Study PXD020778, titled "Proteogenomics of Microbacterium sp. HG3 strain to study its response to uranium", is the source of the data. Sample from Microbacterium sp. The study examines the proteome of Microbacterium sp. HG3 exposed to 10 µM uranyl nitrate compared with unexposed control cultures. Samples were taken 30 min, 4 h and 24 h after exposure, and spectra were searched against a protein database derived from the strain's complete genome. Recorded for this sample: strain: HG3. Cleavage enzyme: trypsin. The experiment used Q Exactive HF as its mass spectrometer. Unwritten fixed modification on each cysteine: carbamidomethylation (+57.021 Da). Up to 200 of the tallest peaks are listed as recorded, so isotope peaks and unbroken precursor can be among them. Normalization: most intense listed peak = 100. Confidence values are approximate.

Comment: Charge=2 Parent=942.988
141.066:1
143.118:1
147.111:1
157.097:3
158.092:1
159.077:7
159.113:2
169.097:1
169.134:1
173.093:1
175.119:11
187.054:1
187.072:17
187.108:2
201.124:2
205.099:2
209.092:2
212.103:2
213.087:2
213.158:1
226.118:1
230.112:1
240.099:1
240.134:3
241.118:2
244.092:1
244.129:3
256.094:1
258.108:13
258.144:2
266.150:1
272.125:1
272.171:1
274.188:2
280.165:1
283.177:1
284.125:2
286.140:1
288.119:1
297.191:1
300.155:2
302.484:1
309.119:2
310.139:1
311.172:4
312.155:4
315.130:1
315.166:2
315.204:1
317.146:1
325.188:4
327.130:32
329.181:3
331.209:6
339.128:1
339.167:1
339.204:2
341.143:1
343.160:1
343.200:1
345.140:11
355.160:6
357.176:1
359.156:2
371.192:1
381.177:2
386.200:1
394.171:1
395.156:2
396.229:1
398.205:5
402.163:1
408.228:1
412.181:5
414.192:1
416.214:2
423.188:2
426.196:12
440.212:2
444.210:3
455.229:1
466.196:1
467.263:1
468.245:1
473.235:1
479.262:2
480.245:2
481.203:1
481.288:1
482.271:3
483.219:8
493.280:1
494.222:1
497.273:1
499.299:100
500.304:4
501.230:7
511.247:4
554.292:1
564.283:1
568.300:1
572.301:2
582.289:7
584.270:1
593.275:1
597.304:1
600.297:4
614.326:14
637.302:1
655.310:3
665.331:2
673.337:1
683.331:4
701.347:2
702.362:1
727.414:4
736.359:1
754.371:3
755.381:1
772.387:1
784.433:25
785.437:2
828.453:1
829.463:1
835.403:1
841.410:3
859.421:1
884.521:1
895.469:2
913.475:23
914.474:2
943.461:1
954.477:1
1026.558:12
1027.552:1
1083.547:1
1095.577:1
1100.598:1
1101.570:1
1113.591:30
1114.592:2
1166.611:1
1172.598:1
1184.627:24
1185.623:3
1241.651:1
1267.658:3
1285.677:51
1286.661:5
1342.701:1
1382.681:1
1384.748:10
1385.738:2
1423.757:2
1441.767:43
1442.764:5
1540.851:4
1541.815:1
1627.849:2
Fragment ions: 157.097 [internal VG] | 158.092 [y1-NH3] | 159.077 [a2] | 159.113 [internal SV-CO] | 169.097 [internal PA] | 173.093 [internal TA] | 175.119 [y1] | 187.072 [b2] | 187.108 [internal SV] | 201.124 [internal VT] | 213.087 [internal DP] | 226.118 [internal PAG] | 230.112 [a3] | 240.099 [b3-H2O] | 240.134 [internal ASV-H2O] | 244.129 [internal SVG] | 258.108 [b3] | 258.144 [internal ASV] | 274.188 [y2] | 284.125 [internal DPA] | 286.140 [internal GID] | 300.155 [internal LEG] | 315.166 [internal ASVG] | 317.146 [a4] | 325.188 [internal PAGV] | 327.130 [b4-H2O] | 329.181 [internal AASV] | 331.209 [y3] | 343.200 [internal SVGV] | 345.140 [b4] | 416.214 [a5] | 426.196 [b5-H2O] | 444.210 [b5] | 473.235 [a6] | 482.271 [y5-NH3] | 483.219 [b6-H2O] | 499.299 [y5] | 500.304 [y5 isotope] | 501.230 [b6] | 572.301 [a7] | 582.289 [b7-H2O] | 597.304 [y6-NH3] | 600.297 [b7] | 614.326 [y6] | 683.331 [b8-H2O] | 701.347 [b8] | 727.414 [y7] | 754.371 [b9-H2O] | 755.381 [b9-H2O isotope] | 772.387 [b9] | 784.433 [y8] | 785.437 [y8 isotope] | 841.410 [b10-H2O] | 859.421 [b10] | 895.469 [y9-H2O] | 913.475 [y9] | 914.474 [y9 isotope] | 1026.558 [y10] | 1095.577 [y11-H2O] | 1113.591 [y11] | 1114.592 [y11 isotope] | 1166.611 [y12-H2O] | 1184.627 [y12] | 1185.623 [y12 isotope] | 1267.658 [y13-H2O] | 1285.677 [y13] | 1384.748 [y14] | 1423.757 [y15-H2O] | 1441.767 [y15] | 1442.764 [y15 isotope]
Proposed peptide: DAASVGVTASLEGIDPAGVR
Certainty: almost certain
Other candidates: none
Modified residues: none
Formula: C79H133N23O30
Theoretical neutral mass: 1883.9589 Da
Share of listed intensity explained: 83%
Bond coverage: 17 of 19